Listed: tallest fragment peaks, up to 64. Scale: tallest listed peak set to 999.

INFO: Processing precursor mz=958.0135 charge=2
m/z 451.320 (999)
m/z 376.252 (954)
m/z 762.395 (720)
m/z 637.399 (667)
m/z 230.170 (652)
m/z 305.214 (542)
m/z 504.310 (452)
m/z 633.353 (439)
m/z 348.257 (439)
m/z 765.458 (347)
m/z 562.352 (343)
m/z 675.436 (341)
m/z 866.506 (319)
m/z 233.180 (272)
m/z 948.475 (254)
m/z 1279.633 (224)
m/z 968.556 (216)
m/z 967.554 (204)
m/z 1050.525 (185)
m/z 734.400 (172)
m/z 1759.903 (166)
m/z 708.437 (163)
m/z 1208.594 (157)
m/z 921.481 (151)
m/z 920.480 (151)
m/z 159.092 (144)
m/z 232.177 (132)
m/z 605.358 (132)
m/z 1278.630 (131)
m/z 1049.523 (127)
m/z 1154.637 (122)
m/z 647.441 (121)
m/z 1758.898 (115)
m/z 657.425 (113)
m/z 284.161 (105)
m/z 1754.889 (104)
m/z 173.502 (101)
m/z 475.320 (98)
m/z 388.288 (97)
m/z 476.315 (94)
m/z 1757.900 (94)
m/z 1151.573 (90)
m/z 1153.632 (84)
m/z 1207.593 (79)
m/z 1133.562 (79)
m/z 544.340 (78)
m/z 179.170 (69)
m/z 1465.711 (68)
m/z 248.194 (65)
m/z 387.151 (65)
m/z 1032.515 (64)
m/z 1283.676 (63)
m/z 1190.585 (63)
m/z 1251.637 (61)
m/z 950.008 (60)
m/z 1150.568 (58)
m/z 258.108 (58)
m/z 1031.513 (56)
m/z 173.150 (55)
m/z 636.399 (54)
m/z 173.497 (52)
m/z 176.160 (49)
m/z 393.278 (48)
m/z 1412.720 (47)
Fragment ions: 159.092 = imm(W), 258.108 = internal-QE, 305.214 = intact tag, 348.257 = a1, 376.252 = b1, 387.151 = internal-QEE, 451.320 = y1, 476.315 = a2, 504.310 = b2, 605.358 = a3, 633.353 = b3, 637.399 = y2, 708.437 = y3, 734.400 = a4, 762.395 = b4, 765.458 = y4, 866.506 = y5, 920.480 = a5, 921.481 = a5 isotope, 948.475 = b5, 967.554 = y6, 968.556 = y6 isotope, 1031.513 = b6-H2O, 1032.515 = b6-H2O isotope, 1049.523 = b6, 1150.568 = b7, 1153.632 = y7, 1207.593 = b8, 1278.630 = b9
Likeliest peptide: (tmtpro)-AQEEWTTGAWK(tmtpro)
Certainty: 99%
Modifications: a TMTpro tag on the N-terminus and a TMTpro tag on K11; Formula: C75[13C]14H133N17[15N]4O25; Calculated mass: 1914.0133 Da; Matched intensity: 65%; Cleavages seen: 10 of 10

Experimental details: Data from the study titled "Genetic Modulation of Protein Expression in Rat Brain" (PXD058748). The specimen is from Rattus norvegicus. The peptides come from proteins digested with trypsin. Measured on Orbitrap Fusion (HCD).